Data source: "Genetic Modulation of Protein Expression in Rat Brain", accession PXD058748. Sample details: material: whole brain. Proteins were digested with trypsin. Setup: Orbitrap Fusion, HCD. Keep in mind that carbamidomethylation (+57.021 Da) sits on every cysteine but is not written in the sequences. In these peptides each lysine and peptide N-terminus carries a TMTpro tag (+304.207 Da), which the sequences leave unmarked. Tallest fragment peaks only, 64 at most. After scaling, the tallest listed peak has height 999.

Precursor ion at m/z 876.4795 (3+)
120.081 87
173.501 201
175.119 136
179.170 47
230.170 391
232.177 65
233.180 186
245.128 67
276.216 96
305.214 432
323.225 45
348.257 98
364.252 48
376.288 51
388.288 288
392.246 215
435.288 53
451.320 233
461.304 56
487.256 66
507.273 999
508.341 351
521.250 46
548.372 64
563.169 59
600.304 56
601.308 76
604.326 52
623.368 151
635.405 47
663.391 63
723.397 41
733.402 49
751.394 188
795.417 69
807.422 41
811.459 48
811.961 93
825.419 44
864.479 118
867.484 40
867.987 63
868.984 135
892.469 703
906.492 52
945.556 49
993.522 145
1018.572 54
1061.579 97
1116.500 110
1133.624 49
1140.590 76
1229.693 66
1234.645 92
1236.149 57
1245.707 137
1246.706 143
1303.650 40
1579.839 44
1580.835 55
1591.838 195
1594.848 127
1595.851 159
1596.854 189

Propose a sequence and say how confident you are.
SDPFLEFYKPGDDGK (prob. 0.99)

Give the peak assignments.
b2 507.273 | y6 892.469 | cleaved tag 305.214 | y2 508.341 | y1 451.320 | b1 392.246 | b4 751.394 | y3 623.368 | b6 993.522 | b5 864.479 | imm F 120.081 | b7 1140.590 | y5 795.417 | int PF 245.128 | int PFLE 487.256 | b3 604.326 | a1 364.252 | a4 723.397 | b8 1303.650

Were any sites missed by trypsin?
Count: 0.